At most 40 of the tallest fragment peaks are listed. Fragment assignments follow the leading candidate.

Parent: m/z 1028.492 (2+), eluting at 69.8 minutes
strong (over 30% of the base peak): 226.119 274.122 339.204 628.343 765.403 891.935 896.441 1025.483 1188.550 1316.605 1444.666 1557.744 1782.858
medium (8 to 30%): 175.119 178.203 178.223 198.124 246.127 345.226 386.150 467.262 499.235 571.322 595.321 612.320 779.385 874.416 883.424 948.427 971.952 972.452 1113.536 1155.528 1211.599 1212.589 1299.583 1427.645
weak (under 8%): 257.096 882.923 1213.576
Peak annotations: y1 175.119, y3 345.226, y5 571.322, y6 628.343, y7 765.403, y8 896.441, y9 1025.483, y10 1188.550, y11 1316.605, y12 1444.666, y13 1557.744, y13^2+ 779.385, y15 1782.858, y15^2+ 891.935, y16^2+ 971.952, b2 274.122, b4 499.235, b5 612.320, y11-NH3 1299.583, y12-NH3 1427.645, y15-H2O^2+ 882.923, y15-NH3^2+ 883.424, a2 246.127, internal PQ-CO 198.124, internal PQ 226.119, internal PQL 339.204, internal C[Carbamidomethyl]PQ 386.150, internal PQLQ 467.262, internal PQLQQ 595.321, y16^2+ iso1 972.452
Assignment: IC[Carbamidomethyl]PQLQQYEMHGPEGLR
Match confidence: 99%
Theoretical neutral mass: 2054.9666 Da

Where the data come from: Material from Macaca mulatta was analysed. Conditions of this sample: material: depleted plasma; health: cortical injury of primary motor cortex; time: 14 days after injury (before second infusion). For digestion, trypsin was used. Fragmentation by HCD; spectra measured on Orbitrap Fusion Lumos.